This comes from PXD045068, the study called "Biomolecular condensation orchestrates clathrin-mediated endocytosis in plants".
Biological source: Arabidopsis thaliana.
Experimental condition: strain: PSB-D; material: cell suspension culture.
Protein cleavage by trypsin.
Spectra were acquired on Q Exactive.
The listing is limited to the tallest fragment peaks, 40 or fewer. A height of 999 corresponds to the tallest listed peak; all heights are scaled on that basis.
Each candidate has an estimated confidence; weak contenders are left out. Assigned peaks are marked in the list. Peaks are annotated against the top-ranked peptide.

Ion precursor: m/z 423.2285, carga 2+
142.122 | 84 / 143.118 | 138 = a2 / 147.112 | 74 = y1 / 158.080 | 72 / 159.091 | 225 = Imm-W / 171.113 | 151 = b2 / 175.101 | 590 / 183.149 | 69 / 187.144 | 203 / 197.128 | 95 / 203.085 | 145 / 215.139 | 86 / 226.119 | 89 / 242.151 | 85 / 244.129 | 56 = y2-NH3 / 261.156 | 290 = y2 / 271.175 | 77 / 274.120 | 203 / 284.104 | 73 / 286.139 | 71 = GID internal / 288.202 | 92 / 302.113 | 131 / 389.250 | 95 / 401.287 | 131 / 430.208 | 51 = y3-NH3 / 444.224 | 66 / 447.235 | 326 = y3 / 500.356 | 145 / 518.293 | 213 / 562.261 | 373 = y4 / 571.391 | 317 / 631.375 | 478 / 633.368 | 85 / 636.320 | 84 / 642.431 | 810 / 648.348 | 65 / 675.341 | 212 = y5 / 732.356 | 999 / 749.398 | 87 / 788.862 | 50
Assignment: LGIDWNK
Probability: 99%
Calculated monoisotopic mass: 844.4443 Da; Backbone bonds with an ion: 5 of 6; Observed mass: 844.442 Da; Stretches of unproven order: L1-G2